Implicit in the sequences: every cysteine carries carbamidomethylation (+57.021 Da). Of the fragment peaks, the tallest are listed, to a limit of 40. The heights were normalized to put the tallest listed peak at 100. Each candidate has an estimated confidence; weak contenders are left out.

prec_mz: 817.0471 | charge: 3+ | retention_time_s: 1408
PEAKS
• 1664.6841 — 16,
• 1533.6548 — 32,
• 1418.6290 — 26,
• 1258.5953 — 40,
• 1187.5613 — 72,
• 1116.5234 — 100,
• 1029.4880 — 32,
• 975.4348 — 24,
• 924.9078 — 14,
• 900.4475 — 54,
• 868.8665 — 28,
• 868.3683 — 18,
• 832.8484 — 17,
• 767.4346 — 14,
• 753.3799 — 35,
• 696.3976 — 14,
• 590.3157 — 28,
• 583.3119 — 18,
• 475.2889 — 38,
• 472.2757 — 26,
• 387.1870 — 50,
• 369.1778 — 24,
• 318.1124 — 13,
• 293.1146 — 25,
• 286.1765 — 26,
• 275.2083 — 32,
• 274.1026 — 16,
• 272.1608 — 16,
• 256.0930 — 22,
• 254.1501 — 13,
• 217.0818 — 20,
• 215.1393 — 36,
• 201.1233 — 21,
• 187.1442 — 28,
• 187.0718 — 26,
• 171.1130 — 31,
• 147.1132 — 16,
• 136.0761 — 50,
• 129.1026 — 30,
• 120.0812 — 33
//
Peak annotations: y1 147.1132 | y2 275.2083 | y4 475.2889 | y5 590.3157 | y6 753.3799 | y7 900.4475 | y8 1029.4880 | y9 1116.5234 | y10 1187.5613 | y11 1258.5953 | y12 1418.6290 | y13 1533.6548 | y14 1664.6841 | y14(2+) 832.8484 | y15(2+) 868.3683 | y16(2+) 924.9078 | y17(2+) 975.4348 | b2 171.1130 | b3 272.1608 | b4 387.1870 | y1-H2O 129.1026 | b3-H2O 254.1501 | b4-H2O 369.1778 | b6-H2O 583.3119 | b7-H2O 696.3976 | b8-H2O 767.4346 | internal DA 187.0718 | internal IT-CO 187.1442 | internal IT 215.1393 | internal TD 217.0818 | internal GTD-H2O 256.0930 | internal GTD 274.1026 | internal TLA 286.1765 | internal AMD 318.1124 | imm F 120.0812 | imm Y 136.0761 | y15(2+) iso1 868.8665
Putative peptide: LGTDITLAMDCAASEFYDAEKK
Conf.: secure
Chemical formula: C105H165N25O38S2; Calculated mass: 2448.1189 Da; Precursor mass error: +0.2 ppm; Intensity explained: 94%; Observed mass: 2448.119 Da; Stretches of unproven order: L1-G2, A19-E20

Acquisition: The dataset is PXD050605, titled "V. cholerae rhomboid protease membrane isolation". The sample comes from Vibrio cholerae O1 biovar El Tor str. N16961. Conditions of this sample: strain: N16961; material: membrane fraction; fraction: gel band 10. The protease here was trypsin. Tandem mass spectra were obtained on Orbitrap Fusion Lumos.